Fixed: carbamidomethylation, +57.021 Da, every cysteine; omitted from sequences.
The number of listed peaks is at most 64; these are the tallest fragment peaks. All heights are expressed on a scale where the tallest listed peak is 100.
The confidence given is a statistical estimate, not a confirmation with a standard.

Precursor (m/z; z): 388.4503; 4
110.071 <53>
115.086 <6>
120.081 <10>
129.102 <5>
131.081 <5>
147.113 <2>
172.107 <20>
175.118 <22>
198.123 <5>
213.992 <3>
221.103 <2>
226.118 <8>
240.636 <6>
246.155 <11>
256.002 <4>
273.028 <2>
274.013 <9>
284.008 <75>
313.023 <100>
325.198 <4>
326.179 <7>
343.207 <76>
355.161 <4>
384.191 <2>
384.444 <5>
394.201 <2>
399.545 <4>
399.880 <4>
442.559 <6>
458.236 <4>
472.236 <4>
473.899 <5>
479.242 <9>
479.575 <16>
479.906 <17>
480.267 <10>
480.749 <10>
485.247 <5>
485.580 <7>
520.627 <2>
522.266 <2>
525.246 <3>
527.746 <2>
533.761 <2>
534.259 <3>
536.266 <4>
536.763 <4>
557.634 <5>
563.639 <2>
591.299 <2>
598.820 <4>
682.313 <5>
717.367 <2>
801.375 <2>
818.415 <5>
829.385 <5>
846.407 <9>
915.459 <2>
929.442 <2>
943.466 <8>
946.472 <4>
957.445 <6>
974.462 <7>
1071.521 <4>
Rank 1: PQELRDGFQHPAR, probability 99%
Modified residues: none
Calculated monoisotopic mass: 1549.7750 Da
Mass error: -1.9 ppm
Protein's organism: Homo sapiens
Stretches of unproven order: L4-F8
Annotated peaks: 110.071 (Imm-H); 120.081 (Imm-F); 172.107 (y3 2+); 175.118 (y1); 198.123 (a2); 226.118 (b2); 240.636 (y4 2+); 246.155 (y2); 325.198 (y3-H2O); 326.179 (y3-NH3); 343.207 (y3); 355.161 (b3); 384.191 (p-NH3 4+); 399.545 (y10 3+); 399.880 (y10 3+ isotope); 442.559 (y11 3+); 472.236 (b8 2+); 480.267 (y4); 485.247 (y12 3+); 485.580 (y12 3+ isotope); 527.746 (b9-NH3 2+); 533.761 (y9-NH3 2+); 536.266 (b9 2+); 536.763 (b9 2+ isotope); 591.299 (y5-NH3); 598.820 (y10 2+); 943.466 (b8); 1071.521 (b9)

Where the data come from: The sample was obtained from Homo sapiens. The fragments were produced by HCD.